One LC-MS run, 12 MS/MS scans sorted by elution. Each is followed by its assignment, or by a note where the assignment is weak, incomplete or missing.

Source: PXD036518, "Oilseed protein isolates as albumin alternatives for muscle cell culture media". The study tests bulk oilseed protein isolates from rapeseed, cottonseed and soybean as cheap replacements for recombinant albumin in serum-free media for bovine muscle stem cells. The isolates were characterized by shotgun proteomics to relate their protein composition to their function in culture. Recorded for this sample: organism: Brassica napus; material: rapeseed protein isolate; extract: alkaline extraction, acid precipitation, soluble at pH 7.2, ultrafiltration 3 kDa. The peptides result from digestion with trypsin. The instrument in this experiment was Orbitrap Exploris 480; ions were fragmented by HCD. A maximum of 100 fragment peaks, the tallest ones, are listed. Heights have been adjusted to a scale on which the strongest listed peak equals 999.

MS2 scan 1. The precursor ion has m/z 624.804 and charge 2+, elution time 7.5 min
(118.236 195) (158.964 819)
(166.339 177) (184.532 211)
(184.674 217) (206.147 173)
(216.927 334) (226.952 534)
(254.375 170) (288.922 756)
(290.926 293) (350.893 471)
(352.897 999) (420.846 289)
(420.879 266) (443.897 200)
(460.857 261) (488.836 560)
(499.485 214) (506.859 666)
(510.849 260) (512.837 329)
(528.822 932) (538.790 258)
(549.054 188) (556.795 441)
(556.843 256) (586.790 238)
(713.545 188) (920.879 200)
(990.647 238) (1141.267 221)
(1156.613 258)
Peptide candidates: not identified

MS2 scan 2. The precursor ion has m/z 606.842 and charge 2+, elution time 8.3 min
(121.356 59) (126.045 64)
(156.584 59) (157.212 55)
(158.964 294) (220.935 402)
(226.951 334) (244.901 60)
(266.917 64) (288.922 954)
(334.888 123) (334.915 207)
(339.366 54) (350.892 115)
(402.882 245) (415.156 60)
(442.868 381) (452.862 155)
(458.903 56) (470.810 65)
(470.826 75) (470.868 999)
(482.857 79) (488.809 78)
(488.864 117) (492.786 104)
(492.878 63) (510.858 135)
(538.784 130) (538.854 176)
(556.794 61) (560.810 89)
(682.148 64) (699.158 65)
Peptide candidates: unknown

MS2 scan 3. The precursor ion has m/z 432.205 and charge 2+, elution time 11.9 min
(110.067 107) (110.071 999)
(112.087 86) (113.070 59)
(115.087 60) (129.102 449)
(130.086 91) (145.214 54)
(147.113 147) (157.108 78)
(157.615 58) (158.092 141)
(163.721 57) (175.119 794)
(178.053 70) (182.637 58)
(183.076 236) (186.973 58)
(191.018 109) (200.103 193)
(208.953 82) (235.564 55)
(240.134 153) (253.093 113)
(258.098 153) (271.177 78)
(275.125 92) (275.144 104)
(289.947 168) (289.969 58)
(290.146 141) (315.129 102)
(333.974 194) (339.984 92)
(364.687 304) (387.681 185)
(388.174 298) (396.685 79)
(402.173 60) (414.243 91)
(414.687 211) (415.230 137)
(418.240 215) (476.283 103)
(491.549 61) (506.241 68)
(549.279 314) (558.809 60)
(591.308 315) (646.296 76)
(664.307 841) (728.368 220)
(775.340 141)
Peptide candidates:
#1 AQDMKDR, fairly high
Theoretical neutral mass: 862.3967 Da
Intensity explained: 43%
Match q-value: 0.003
Peak annotations: {"175.119": "y1 +R", "290.146": "y2 +D", "418.240": "y3 +K", "549.279": "y4 +M", "275.144": "y4²⁺", "664.307": "y5 +D", "396.685": "y6²⁺ +Q", "200.103": "b2 +AQ", "315.129": "b3 +D", "157.108": "y1-H2O", "158.092": "y1-NH3", "646.296": "y5-H2O", "775.340": "y6-NH3", "387.681": "y6-H2O²⁺", "388.174": "y6-NH3²⁺", "183.076": "b2-NH3", "112.087": "R-NH3 immonium"}

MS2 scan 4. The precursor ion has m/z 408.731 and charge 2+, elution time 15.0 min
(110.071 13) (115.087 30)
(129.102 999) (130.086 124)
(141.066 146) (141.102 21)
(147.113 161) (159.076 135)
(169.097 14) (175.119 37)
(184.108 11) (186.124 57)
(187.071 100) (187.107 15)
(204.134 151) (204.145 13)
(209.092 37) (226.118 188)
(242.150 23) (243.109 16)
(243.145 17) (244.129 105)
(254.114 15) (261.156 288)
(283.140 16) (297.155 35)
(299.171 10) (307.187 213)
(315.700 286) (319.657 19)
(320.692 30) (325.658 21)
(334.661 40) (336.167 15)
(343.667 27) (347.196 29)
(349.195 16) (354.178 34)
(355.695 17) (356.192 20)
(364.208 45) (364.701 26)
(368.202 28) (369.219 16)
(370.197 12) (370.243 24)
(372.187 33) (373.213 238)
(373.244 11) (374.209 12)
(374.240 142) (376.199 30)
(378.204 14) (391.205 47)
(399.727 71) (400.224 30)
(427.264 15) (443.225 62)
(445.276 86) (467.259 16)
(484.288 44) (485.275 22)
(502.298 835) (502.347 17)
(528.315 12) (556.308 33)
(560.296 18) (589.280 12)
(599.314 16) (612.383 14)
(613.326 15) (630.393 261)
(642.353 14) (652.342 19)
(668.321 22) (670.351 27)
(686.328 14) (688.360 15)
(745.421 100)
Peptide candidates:
#1 ADKGALGGK, fairly high
Theoretical neutral mass: 815.4501 Da
Intensity explained: 80%
Peak annotations: {"147.113": "y1 +K", "204.134": "y2 +G", "261.156": "y3 +G", "374.240": "y4 +L", "445.276": "y5 +A", "502.298": "y6 +G", "630.393": "y7 +K", "315.700": "y7²⁺", "745.421": "y8 +D", "373.213": "y8²⁺", "187.071": "b2 +AD", "372.187": "b4 +KG", "443.225": "b5 +A", "556.308": "b6 +L", "613.326": "b7 +G", "670.351": "b8 +G", "129.102": "y1-H2O", "130.086": "y1-NH3", "186.124": "y2-H2O", "187.107": "y2-NH3", "243.145": "y3-H2O", "244.129": "y3-NH3", "485.275": "y6-NH3", "307.187": "y7-NH3²⁺", "364.208": "y8-H2O²⁺", "364.701": "y8-NH3²⁺", "297.155": "b3-H2O", "354.178": "b4-H2O", "652.342": "b8-H2O", "159.076": "a2", "528.315": "a6", "642.353": "a8", "399.727": "prec-H2O²⁺", "242.150": "int(GAL)", "299.171": "int(GALG)", "370.243": "int(KGAL)"}

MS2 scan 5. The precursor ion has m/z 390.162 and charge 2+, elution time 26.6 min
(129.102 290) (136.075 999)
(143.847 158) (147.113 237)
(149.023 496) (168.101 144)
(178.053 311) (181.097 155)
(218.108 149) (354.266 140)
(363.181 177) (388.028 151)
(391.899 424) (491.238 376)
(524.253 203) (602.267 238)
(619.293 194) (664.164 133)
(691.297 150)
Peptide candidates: unknown

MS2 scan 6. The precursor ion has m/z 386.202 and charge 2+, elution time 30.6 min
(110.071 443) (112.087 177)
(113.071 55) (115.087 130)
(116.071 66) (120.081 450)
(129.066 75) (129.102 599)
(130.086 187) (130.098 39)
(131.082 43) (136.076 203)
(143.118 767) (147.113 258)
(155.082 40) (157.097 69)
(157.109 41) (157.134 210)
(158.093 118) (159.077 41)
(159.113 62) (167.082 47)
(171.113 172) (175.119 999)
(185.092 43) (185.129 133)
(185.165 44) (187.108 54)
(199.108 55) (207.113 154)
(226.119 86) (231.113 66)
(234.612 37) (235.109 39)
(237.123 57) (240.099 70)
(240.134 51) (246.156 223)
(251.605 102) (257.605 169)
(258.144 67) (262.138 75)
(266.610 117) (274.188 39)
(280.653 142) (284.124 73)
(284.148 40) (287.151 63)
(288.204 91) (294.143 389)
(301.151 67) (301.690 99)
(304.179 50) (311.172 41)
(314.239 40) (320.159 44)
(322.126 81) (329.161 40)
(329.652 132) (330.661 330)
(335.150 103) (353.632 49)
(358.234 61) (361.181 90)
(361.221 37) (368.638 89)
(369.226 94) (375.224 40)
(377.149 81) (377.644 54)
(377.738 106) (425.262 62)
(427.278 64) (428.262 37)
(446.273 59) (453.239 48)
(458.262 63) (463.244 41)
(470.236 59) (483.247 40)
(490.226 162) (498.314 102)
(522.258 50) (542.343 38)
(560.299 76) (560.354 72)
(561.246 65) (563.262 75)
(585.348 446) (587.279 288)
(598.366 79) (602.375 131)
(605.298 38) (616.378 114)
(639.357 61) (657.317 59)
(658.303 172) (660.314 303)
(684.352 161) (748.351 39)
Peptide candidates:
#1 IAPEDAR, fairly high
Theoretical neutral mass: 770.3923 Da
Intensity explained: 23%
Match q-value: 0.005
Peak annotations: {"175.119": "y1 +R", "246.156": "y2 +A", "361.181": "y3 +D", "490.226": "y4 +E", "587.279": "y5 +P", "294.143": "y5²⁺", "185.129": "b2 +IA", "157.109": "y1-H2O", "158.093": "y1-NH3", "157.134": "a2", "112.087": "R-NH3 immonium"}

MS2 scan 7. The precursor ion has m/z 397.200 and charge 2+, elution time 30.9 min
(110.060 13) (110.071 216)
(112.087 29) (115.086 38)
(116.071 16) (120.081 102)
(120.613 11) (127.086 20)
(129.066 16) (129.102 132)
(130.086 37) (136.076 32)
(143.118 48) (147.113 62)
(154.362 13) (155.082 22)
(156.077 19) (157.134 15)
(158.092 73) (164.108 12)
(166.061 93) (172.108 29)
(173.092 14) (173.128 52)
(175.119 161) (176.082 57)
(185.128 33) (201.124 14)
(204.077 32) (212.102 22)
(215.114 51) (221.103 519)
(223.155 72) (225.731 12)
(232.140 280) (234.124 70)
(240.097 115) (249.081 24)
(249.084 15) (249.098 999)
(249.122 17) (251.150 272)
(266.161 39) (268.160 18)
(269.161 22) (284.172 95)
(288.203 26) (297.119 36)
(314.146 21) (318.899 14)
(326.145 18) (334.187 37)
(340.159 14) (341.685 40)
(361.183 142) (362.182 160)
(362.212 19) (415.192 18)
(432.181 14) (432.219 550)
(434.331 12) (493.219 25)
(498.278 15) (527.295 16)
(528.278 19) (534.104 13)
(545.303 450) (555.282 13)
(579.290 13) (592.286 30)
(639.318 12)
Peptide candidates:
#1 [-17.0265]-QHLAEGR, fairly high
Theoretical neutral mass: 792.3879 Da
Intensity explained: 72%
Peak annotations: {"175.119": "y1 +R", "232.140": "y2 +G", "361.183": "y3 +E", "432.219": "y4 +A", "545.303": "y5 +L", "341.685": "y6²⁺ +H", "249.098": "b2 +[-17.0265]-QH", "362.182": "b3 +L", "158.092": "y1-NH3", "215.114": "y2-NH3", "415.192": "y4-NH3", "527.295": "y5-H2O", "528.278": "y5-NH3", "221.103": "a2", "334.187": "a3", "157.134": "int(LA-CO)", "185.128": "int(LA)", "223.155": "int(HL-CO)", "251.150": "int(HL)", "110.071": "H immonium", "112.087": "R-NH3 immonium"}

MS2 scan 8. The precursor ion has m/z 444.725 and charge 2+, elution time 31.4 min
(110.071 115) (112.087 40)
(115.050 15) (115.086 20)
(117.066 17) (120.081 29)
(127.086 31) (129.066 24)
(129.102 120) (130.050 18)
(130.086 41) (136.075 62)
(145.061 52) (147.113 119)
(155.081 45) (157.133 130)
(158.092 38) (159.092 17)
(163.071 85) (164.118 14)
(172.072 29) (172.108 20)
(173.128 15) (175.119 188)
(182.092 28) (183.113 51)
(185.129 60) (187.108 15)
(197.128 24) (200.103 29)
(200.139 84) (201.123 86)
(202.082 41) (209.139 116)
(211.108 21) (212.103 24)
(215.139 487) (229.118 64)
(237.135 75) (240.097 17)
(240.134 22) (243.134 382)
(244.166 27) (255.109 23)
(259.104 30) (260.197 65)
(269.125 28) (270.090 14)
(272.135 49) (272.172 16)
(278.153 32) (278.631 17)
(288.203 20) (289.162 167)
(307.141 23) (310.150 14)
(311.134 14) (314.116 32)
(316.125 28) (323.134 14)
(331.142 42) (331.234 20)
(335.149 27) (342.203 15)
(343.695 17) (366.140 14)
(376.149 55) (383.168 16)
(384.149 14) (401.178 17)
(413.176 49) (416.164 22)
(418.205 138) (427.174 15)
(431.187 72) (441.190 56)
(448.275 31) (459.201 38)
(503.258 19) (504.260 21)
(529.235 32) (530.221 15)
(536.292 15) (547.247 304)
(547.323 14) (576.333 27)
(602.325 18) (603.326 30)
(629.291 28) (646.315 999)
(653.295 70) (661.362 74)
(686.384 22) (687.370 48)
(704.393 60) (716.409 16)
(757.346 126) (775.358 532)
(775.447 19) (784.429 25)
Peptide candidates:
#1 IEVEENR, fairly high
Theoretical neutral mass: 887.4349 Da
Intensity explained: 56%
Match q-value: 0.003
Peak annotations: {"175.119": "y1 +R", "289.162": "y2 +N", "418.205": "y3 +E", "547.247": "y4 +E", "646.315": "y5 +V", "775.358": "y6 +E", "243.134": "b2 +IE", "342.203": "b3 +V", "158.092": "y1-NH3", "272.135": "y2-NH3", "401.178": "y3-NH3", "529.235": "y4-H2O", "530.221": "y4-NH3", "629.291": "y5-NH3", "757.346": "y6-H2O", "215.139": "a2", "201.123": "int(EV-CO)", "211.108": "int(EV-H2O)", "229.118": "int(EV)", "112.087": "R-NH3 immonium"}

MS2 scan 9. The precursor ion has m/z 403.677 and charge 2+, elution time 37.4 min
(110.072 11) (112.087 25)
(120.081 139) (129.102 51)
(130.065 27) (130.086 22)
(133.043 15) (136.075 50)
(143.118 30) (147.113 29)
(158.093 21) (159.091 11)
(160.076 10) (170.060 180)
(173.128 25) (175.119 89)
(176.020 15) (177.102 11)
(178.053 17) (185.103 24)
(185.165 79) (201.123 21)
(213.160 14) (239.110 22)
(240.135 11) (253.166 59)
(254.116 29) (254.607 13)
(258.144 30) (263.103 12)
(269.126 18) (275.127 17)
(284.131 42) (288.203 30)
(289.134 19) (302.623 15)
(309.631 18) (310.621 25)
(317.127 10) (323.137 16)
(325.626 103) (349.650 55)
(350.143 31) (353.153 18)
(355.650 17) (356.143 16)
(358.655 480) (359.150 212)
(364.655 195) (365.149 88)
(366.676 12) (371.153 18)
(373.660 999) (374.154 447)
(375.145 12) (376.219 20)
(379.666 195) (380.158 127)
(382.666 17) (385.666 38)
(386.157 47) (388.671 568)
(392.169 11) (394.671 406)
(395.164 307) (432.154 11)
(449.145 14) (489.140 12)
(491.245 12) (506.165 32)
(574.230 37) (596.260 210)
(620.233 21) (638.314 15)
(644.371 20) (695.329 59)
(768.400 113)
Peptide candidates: unidentified

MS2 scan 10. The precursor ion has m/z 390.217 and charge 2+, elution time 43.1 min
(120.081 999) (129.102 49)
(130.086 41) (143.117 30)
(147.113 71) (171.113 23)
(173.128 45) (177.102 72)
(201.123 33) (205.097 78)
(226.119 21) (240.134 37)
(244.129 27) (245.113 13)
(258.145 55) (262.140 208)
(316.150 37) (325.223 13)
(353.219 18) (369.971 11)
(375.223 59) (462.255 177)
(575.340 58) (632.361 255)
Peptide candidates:
#1 FGISIDK, high
Theoretical neutral mass: 778.4225 Da
Intensity explained: 97%
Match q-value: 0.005
Peak annotations: {"147.113": "y1 +K", "262.140": "y2 +D", "375.223": "y3 +I", "462.255": "y4 +S", "575.340": "y5 +I", "632.361": "y6 +G", "205.097": "b2 +FG", "129.102": "y1-H2O", "130.086": "y1-NH3", "244.129": "y2-H2O", "245.113": "y2-NH3", "177.102": "a2", "143.117": "int(GI-CO)", "171.113": "int(GI)", "173.128": "int(IS-CO)", "201.123": "int(IS)", "240.134": "int(GIS-H2O)", "258.145": "int(GIS)", "316.150": "int(SID)", "120.081": "F immonium"}

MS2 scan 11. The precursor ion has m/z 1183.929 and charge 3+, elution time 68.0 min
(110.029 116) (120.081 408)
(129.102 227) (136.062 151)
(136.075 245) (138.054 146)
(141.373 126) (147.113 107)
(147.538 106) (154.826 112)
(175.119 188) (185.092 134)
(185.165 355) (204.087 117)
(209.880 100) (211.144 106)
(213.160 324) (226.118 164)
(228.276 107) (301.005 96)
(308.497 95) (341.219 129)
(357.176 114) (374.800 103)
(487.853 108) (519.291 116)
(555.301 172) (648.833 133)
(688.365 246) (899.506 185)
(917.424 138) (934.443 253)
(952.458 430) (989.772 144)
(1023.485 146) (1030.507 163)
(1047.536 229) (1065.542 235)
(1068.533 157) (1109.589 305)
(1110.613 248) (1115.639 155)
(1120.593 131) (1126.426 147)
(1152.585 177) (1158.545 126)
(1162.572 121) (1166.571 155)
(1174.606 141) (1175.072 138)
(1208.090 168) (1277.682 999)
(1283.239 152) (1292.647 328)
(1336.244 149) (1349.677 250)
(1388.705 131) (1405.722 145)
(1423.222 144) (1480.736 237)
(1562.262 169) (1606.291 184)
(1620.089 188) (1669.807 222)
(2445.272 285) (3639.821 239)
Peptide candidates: unknown

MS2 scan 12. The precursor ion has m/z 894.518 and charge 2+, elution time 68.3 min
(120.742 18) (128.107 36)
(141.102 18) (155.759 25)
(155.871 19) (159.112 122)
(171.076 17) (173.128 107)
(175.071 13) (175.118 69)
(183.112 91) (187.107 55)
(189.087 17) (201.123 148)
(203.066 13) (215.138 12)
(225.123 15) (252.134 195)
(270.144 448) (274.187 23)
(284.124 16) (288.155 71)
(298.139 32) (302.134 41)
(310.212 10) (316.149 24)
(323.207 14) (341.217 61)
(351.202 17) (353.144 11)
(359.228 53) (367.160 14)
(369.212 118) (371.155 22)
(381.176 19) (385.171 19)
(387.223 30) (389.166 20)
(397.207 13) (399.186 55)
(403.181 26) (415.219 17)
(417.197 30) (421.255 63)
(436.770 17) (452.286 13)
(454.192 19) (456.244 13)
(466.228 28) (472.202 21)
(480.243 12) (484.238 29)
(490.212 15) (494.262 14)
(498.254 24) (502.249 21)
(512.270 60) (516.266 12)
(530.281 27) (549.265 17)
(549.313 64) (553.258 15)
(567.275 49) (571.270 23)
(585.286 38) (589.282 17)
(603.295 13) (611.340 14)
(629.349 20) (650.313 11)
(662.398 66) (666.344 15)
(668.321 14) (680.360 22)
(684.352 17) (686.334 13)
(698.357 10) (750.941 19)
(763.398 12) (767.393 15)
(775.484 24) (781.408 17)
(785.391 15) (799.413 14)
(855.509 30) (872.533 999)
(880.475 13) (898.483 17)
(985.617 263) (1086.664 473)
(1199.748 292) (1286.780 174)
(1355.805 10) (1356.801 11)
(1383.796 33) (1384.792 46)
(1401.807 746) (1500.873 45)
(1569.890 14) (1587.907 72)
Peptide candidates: none found